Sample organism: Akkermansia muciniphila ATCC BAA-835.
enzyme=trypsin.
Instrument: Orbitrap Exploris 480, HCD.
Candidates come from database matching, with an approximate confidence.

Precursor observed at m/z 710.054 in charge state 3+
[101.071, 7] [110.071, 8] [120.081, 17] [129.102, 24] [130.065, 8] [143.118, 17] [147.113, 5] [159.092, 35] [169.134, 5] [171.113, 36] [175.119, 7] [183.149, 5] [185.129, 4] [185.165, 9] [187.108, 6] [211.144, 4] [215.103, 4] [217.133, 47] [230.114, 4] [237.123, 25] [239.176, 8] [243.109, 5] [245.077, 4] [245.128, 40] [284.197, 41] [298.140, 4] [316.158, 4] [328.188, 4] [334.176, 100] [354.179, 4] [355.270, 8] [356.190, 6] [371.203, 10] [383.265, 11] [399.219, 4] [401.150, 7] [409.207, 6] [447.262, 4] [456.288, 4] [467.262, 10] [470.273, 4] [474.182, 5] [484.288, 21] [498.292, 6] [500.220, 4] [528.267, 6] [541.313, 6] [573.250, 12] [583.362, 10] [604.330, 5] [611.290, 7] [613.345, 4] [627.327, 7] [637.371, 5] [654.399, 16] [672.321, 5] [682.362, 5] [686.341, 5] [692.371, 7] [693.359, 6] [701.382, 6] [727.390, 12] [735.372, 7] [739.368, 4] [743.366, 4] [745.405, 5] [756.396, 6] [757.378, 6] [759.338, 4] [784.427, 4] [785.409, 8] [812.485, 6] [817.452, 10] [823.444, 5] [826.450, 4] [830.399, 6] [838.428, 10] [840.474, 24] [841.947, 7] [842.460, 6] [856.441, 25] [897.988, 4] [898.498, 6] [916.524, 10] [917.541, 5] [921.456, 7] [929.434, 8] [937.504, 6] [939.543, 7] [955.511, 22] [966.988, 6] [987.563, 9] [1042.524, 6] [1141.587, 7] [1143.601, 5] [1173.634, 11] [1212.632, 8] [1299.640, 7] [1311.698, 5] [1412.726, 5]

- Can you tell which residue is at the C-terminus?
  A (alanine).

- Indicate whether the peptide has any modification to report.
  No, nothing to report.

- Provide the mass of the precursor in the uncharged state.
  Multiplying (m/z − 1.00728) by 3 gives a neutral mass of 2127.140 Da.

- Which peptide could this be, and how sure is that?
  VALVDETQVWAVKQNLPFA (99%)

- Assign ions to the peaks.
  y(2): 237.123
y(3): 334.176
y(4): 447.262
y(7): 817.452
y(8): 916.524
y(9): 987.563
y(10): 1173.634
b(2): 171.113
b(3): 284.197
b(4): 383.265
b(5): 498.292
b(8): 856.441
b(9): 955.511
b(10): 1141.587
b(11): 1212.632
b(12): 1311.698
b(14) 2+: 784.427
b(16) 2+: 897.988
y(12)-NH3 2+: 692.371
b(8)-H2O: 838.428
b(9)-H2O: 937.504
a(2): 143.118
a(4): 355.270
internal LP-CO: 183.149
internal AL: 185.129
internal VD-CO: 187.108
internal LP: 211.144
internal VD: 215.103
internal PF-CO: 217.133
internal TQ: 230.114
internal QN: 243.109
internal DE: 245.077
internal PF: 245.128
internal LVD: 328.188
internal QNL: 356.190
internal KQN: 371.203
internal VKQN: 470.273
internal DETQ: 474.182
internal KQNL: 484.288
Imm-Q: 101.071
Imm-F: 120.081
Imm-W: 159.092
b(16) 2+ isotope: 898.498

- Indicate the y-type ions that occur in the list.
  y2, y3, y4, y7, y8, y9 and y10.

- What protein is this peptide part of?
  Large ribosomal subunit protein bL35 (rpmI, B2ULJ0), residues 51 to 69.

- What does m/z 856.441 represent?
  The m/z 856.441 peak is b(8), meaning the first 8 residues (VALVDETQ), charge 1+.

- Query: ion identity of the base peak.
  m/z 334.176: y(3), the last 3 residues (PFA), charge 1+.